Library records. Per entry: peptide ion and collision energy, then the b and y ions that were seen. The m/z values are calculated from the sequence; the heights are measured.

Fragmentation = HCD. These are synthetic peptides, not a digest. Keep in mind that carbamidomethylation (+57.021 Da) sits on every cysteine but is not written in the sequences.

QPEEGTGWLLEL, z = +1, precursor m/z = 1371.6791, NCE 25
642.273 37 b6
673.392 15 y5
885.374 65 b8
888.483 39 y8
998.458 100 b9
1017.525 18 y9
1111.542 83 b10
1240.584 90 b11
1243.620 19 y11

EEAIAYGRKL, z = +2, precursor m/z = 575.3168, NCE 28
132.102 1 y1
259.092 23 b2
260.197 2 y2
318.695 2 y5++
330.130 33 b3
354.214 8 y6++
410.756 6 y7++
416.298 1 y3
443.214 4 b4
446.274 8 y8++
473.319 20 y4
509.769 3 b9++
510.795 3 y9++
514.251 2 b5
636.383 44 y5
707.420 100 y6
820.504 24 y7
890.437 1 b8
891.541 24 y8
1018.532 1 b9
1020.584 1 y9

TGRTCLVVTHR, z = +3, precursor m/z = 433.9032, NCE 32
156.593 2 y2++
158.092 2 b3++
159.076 1 b2
175.119 26 y1
207.116 5 y3++
256.651 6 y4++
288.632 10 b5++
306.185 1 y5++
312.178 12 y2
315.178 3 b3
345.174 8 b6++
394.708 1 b7++
413.226 56 y3
416.225 4 b4
512.294 100 y4
576.256 41 b5
599.827 10 y10++
611.362 32 y5
689.340 53 b6
724.446 3 y6
788.408 20 b7
887.477 3 b8

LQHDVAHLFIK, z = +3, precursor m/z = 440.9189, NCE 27
147.113 20 y1
242.150 20 b2
260.197 13 y2
329.208 11 y5++
332.674 1 b6++
364.726 4 y6++
379.209 4 b3
401.204 17 b7++
407.265 13 y3
414.261 4 y7++
457.746 22 b8++
471.774 8 y8++
494.236 6 b4
520.349 16 y4
531.280 19 b9++
540.303 100 y9++
587.822 3 b10++
593.304 4 b5
604.333 5 y10++
657.408 9 y5
664.341 8 b6
728.445 9 y6
801.400 4 b7
827.514 8 y7
914.484 1 b8
942.541 11 y8
1061.553 1 b9

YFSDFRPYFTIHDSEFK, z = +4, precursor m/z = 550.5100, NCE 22
147.113 1 y1
294.181 8 y2
311.139 14 b2
381.674 2 y6++
398.171 1 b3
438.217 1 y7++
510.256 1 y4
513.198 5 b4
562.947 27 y13+++
601.290 3 y14+++
625.283 3 y5
630.300 100 y15+++
635.953 2 b15+++
679.323 34 y16+++
692.333 2 y11++
762.342 2 y6
875.426 2 y7

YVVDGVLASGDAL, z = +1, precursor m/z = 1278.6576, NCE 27
203.139 2 y2
263.139 16 b2
318.166 1 y3
362.207 11 b3
375.187 3 y4
462.219 25 y5
477.234 19 b4
533.257 28 y6
534.256 79 b5
633.324 100 b6
646.341 77 y7
745.409 6 y8
746.408 75 b7
802.430 11 y9
817.445 66 b8
904.477 23 b9
917.457 10 y10
961.499 5 b10
1016.526 10 y11
1076.526 33 b11
1147.563 27 b12

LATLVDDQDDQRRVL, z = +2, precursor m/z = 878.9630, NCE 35
132.102 2 y1
185.128 30 b2
286.176 53 b3
387.271 13 y3
399.260 12 b4
451.246 2 y7++
498.329 6 b5
515.275 100 y8++
543.373 2 y4
572.789 81 y9++
613.356 2 b6
630.302 5 y10++
671.431 34 y5
679.837 6 y11++
728.383 5 b7
736.379 7 y12++
763.882 14 b13++
786.458 14 y6
786.902 11 y13++
813.416 8 b14++
822.421 63 y14++
856.441 3 b8
901.485 2 y7
971.468 2 b9
1029.544 5 y8
1086.495 4 b10
1144.571 4 y9
1259.597 3 y10
1358.666 2 y11

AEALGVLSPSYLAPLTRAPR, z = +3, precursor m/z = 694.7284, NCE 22
175.119 1 y1
201.087 16 b2
272.124 33 b3
385.208 15 b4
442.230 5 b5
541.298 17 b6
654.382 8 b7
671.385 20 y12++
714.902 50 y13++
741.414 4 b8
771.444 75 y14++
820.978 18 y15++
849.489 100 y16++
906.031 17 y17++
941.549 16 y18++

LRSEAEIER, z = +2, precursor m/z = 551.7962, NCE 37
175.119 100 y1
270.192 15 b2
279.156 1 b5++
304.162 6 y2
343.677 4 b6++
357.224 3 b3
400.219 7 b7++
417.246 29 y3
486.267 16 b4
495.254 12 y8++
546.288 10 y4
557.304 14 b5
617.325 33 y5
686.347 84 b6
746.368 13 y6
799.431 22 b7
833.400 78 y7
928.473 27 b8

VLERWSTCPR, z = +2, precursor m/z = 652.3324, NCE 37
175.119 29 y1
213.160 48 b2
272.172 36 y2
342.202 8 b3
403.684 1 y6++
432.202 15 y3
436.735 1 b7++
481.735 56 y7++
498.303 33 b4
533.250 20 y4
546.256 12 y8++
602.798 9 y9++
620.282 71 y5
684.383 6 b5
771.415 10 b6
806.361 100 y6
872.462 22 b7
962.463 1 y7
1032.493 32 b8
1129.546 3 b9

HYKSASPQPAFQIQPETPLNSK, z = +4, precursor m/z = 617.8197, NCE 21
147.113 1 y1
234.145 1 y2
279.666 1 y5++
301.130 1 b2
332.835 1 b9+++
356.514 1 b10+++
405.537 5 b11+++
443.237 40 y8++
448.223 24 b12+++
450.222 7 b8++
485.917 17 b13+++
498.749 4 b9++
507.267 2 y9++
528.604 3 b14+++
534.267 14 b10++
558.325 8 y5
563.809 2 y10++
587.294 1 b5
607.801 21 b11++
659.372 6 y6
671.831 100 b12++
728.373 37 b13++
736.891 1 y13++
785.417 1 y14++
788.415 2 y7
792.402 23 b14++
885.468 85 y8
899.437 2 b8
996.490 4 b9
1013.526 3 y9

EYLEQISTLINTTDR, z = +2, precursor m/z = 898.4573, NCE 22
175.119 17 y1
293.113 14 b2
406.197 14 b3
606.284 25 y5
663.298 13 b5
719.368 33 y6
776.383 30 b6
832.452 18 y7
933.500 21 y8
1020.532 100 y9
1133.616 27 y10
1261.675 17 y11
1390.717 16 y12

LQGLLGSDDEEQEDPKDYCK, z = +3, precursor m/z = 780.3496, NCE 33
147.113 10 y1
242.150 61 b2
299.171 85 b3
307.143 25 y2
405.694 17 y6++
412.255 18 b4
463.208 1 y7++
470.207 27 y3
525.340 2 b5
585.234 21 y4
591.758 1 y9++
656.280 3 y10++
713.329 5 y5
720.801 4 y11++
778.315 6 y12++
810.381 100 y6
835.828 4 y13++
879.344 8 y14++
907.855 30 y15++
925.408 14 y7
964.397 16 y16++
1020.939 2 y17++
1049.449 10 y18++
1054.451 11 y8
1182.510 7 y9
1311.552 6 y10
1440.595 4 y11
1555.622 3 y12
1670.649 2 y13
1757.681 1 y14
1814.702 2 y15

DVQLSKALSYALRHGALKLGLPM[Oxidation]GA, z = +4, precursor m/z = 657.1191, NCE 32
147.076 69 y2
215.103 61 b2
294.112 14 y3
343.161 56 b3
391.165 100 y4
456.245 16 b4
708.076 18 b20+++
724.077 36 y21+++
725.422 24 y14++
742.409 40 b7
745.771 60 b21+++
760.940 26 y15++
761.772 38 y22+++
778.122 17 b22+++
804.458 70 y23+++
820.449 14 b15++
827.133 24 b23+++
837.481 14 y24+++
842.472 39 y16++
855.493 14 b8
885.988 44 y17++
978.048 24 y19++
1085.612 19 y21++